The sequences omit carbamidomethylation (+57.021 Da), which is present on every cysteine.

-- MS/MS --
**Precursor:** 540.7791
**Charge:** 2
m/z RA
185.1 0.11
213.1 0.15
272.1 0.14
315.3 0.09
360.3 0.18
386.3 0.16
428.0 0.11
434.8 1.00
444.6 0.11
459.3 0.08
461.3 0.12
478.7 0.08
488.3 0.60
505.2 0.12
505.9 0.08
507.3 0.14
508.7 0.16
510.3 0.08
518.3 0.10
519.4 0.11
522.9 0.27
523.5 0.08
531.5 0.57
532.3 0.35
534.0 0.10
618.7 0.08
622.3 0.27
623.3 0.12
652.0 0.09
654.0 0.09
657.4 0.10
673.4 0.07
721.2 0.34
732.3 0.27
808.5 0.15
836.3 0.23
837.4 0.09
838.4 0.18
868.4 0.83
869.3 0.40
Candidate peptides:
  LVFVDM[+15.9949]QGR	99%
Modifications: oxidation on M6
Formula: C47H77N13O14S
Theoretical neutral mass: 1079.5434 Da
Precursor error: +0.3 ppm
Explained intensity: 50%
Bond coverage: 4 of 8
Measured neutral mass: 1079.544 Da
Residues the ladder does not order: L1-V2, M6-R9
Ion assignments: 507.3 y4, 622.3 y5, 721.2 y6, 868.4 y7, 434.8 y7 2+, 213.1 b2, 459.3 b4, 185.1 a2, 360.3 y3 or b3, 531.5 prec-H2O 2+, 623.3 y5 M+1, 869.3 y7 M+1

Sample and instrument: Species: Ceratopteris richardii. Experimental condition: run type: fraction series; material: frond extract; extract: native extract, size exclusion chromatography. Digest: trypsin. The data come from Orbitrap Fusion. Low-resolution MS/MS; allow 0.5 m/z on fragment masses.